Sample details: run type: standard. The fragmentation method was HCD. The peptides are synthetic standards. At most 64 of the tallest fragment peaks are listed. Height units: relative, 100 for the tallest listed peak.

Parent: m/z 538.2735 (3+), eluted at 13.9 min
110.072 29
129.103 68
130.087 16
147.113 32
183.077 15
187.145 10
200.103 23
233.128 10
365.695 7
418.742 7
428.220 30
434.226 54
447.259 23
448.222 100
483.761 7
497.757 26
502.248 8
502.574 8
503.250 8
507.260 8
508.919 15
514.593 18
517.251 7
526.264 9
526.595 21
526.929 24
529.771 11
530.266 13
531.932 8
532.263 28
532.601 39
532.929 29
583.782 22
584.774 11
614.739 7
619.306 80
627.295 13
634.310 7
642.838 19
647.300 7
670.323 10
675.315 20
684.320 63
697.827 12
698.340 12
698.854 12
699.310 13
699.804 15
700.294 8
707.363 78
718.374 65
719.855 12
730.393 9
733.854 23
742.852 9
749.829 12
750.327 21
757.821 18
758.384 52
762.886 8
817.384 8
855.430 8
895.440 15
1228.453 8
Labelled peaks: 147.113 y1 +K; 447.259 y4 +SNV; 619.306 y6 +GD; 718.374 y7 +V; 855.430 y8 +H; 428.220 y8 2+; 642.838 y12 2+; 707.363 y13 2+ +E; 514.593 y14 3+ +Q; 200.103 b2 +AQ; 758.384 b7; 895.440 b8 +H; 448.222 b8 2+; 497.757 b9 2+ +V; 526.264 b10 2+ +G; 583.782 b11 2+ +D; 627.295 b12 2+ +S; 684.320 b13 2+ +N; 733.854 b14 2+ +V; 129.103 y1-H2O; 130.087 y1-NH3; 183.077 b2-NH3; 675.315 b13-H2O 2+; 532.601 precursor-NH3 3+; 110.072 H immonium
Potential peptides:
1. AQESRSVHVGDSNVK (prob. 99%)
PTMs: none | Molecular formula: C65H109N23O25 | Monoisotopic mass: 1611.7965 Da | Matched intensity: 64% | Cleavages seen: 11 of 14 | Residues the ladder does not order: S4-V7